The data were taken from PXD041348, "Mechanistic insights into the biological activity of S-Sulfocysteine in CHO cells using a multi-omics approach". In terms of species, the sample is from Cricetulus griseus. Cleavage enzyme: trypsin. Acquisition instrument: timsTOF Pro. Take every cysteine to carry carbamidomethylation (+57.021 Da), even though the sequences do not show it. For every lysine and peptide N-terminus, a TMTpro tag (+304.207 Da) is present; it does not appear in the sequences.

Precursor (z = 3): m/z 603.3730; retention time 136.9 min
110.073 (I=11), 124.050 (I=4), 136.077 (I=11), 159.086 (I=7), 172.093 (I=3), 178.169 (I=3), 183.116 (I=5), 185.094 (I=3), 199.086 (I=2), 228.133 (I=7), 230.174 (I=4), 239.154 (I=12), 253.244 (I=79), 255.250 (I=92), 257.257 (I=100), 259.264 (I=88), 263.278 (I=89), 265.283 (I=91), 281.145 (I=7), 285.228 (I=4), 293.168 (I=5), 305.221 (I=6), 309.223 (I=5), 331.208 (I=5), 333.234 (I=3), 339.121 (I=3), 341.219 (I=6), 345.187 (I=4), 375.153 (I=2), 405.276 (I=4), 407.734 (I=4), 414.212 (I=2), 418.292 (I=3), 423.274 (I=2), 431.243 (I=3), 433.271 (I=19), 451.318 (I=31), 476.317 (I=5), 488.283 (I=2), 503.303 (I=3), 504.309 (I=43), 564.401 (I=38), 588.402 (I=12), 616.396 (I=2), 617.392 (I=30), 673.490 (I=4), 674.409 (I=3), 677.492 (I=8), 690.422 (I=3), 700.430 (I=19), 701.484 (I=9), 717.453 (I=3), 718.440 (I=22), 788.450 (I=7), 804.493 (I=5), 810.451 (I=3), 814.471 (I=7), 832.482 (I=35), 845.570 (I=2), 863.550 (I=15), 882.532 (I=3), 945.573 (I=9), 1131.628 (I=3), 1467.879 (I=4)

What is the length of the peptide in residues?
Peptide length = 11 residues.

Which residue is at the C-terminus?
Lysine, symbol K.

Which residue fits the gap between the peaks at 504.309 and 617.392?
Observed difference: 113.083. Matching residue: leucine or isoleucine (L/I). Residue mass: 113.084.

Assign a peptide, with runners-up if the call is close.
QALTNLGEILK (very strong, 99%)

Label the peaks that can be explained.
ion	m/z
y(1)	451.32
y(2)	564.40
y(3)	677.49
y(5)	863.55
b(1)	433.27
b(2)	504.31
b(3)	617.39
b(4)	718.44
b(5)	832.48
b(6)	945.57
b(8)	1131.63
y(5)-H2O²⁺	423.27
b(4)-H2O	700.43
b(5)-H2O	814.47
a(1)	405.28
a(2)	476.32
a(5)	804.49

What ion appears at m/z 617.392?
mz=617.392; ion=b(3); description=the first 3 residues (QAL), charge 1+

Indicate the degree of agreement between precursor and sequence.
The mass error is -5.1 ppm, as the calculated m/z is 603.3761.